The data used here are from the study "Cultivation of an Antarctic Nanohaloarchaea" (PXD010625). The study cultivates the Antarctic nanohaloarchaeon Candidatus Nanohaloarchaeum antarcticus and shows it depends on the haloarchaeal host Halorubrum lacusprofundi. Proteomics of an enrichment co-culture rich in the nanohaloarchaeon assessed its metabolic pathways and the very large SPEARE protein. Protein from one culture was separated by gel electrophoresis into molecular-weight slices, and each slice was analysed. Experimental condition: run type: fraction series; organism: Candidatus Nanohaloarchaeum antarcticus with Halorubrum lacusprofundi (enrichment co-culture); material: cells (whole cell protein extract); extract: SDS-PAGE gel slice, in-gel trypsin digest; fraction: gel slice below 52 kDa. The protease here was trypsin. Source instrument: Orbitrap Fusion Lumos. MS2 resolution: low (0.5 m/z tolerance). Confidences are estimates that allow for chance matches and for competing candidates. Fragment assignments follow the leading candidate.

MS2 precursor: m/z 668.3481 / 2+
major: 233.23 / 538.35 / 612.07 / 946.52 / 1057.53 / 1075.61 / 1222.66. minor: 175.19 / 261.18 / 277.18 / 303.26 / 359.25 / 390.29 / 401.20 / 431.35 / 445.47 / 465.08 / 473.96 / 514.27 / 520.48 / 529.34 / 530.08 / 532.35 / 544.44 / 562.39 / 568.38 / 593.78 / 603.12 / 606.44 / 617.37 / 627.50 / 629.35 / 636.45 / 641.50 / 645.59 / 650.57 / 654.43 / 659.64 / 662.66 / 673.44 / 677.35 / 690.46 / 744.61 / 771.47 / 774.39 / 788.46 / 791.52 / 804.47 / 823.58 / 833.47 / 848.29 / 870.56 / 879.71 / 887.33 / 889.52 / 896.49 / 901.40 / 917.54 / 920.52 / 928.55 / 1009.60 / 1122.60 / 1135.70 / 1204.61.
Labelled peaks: y1 175.19, y2 303.26, y3 431.35, y4 544.44, y5 673.44, y6 788.46, y7 889.52, y7(2+) 445.47, y8 946.52, y8(2+) 473.96, y9 1075.61, y9(2+) 538.35, y10 1222.66, y10(2+) 612.07, b2 261.18, b3 390.29, y6-NH3 771.47, y8-H2O 928.55, y9-H2O 1057.53, y9-H2O(2+) 529.34, y10-H2O 1204.61, y10-H2O(2+) 603.12, b7-H2O 774.39, a2 233.23, precursor-H2O(2+) 659.64
Call: IFEGTDEIQKR
Estimated confidence: 0.99
Modified residues: none; Chemical formula: C58H94N16O20; Theoretical neutral mass: 1334.6830 Da; Error: -1.0 ppm; Explained intensity: 76%; Cleavages seen: 10 of 10; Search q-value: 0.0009; Measured neutral mass: 1334.682 Da; Order not shown by the fragments: none